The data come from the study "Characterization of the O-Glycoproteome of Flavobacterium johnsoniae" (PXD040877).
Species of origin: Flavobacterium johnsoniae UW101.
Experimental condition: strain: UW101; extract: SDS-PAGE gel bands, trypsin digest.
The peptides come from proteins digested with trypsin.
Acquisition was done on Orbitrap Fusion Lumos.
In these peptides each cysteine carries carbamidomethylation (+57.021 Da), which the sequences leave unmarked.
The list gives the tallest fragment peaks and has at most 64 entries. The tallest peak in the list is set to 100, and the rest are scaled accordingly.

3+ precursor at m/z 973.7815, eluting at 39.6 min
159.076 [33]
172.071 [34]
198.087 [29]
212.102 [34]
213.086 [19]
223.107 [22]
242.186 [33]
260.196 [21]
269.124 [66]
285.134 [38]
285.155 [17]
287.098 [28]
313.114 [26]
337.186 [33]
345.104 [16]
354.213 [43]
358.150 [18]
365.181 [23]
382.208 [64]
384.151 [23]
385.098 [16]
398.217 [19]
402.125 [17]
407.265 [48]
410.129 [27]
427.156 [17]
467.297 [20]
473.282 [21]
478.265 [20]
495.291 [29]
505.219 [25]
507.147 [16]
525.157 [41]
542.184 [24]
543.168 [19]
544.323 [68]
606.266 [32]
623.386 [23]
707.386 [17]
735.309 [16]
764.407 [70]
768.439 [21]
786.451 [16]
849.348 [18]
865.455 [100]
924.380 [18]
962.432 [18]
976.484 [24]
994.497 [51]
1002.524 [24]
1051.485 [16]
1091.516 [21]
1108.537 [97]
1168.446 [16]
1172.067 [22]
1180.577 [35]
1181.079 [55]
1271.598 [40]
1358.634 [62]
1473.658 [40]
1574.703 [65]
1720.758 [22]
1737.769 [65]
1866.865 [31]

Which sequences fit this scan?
{"GTGNDDPNGLLKYTDSYNETGYHFIK": "99%"}

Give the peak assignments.
mz,ion
260.196,y(2)
407.265,y(3)
544.323,y(4)
707.386,y(5)
764.407,y(6)
865.455,y(7)
994.497,y(8)
1108.537,y(9)
1271.598,y(10)
1358.634,y(11)
1473.658,y(12)
1574.703,y(13)
1737.769,y(14)
1180.577,y(20)++
159.076,b(2)
242.186,y(2)-H2O
976.484,y(8)-H2O
1091.516,y(9)-NH3
1720.758,y(14)-NH3
1172.067,y(20)-NH3++
198.087,b(3)-H2O
313.114,b(4)-NH3
427.156,b(5)-H2O
542.184,b(6)-H2O
543.168,b(6)-NH3
172.071,internal GN
212.102,internal PN
213.086,internal DP
269.124,internal PNG
285.134,internal HF
285.155,internal NGL
287.098,internal GND
345.104,internal NDD
358.150,internal GYH
382.208,internal PNGL
384.151,internal DPNG
398.217,internal HFI
402.125,internal GNDD
495.291,internal PNGLL
505.219,internal GYHF
623.386,internal PNGLLK
1181.079,y(20)++ M+1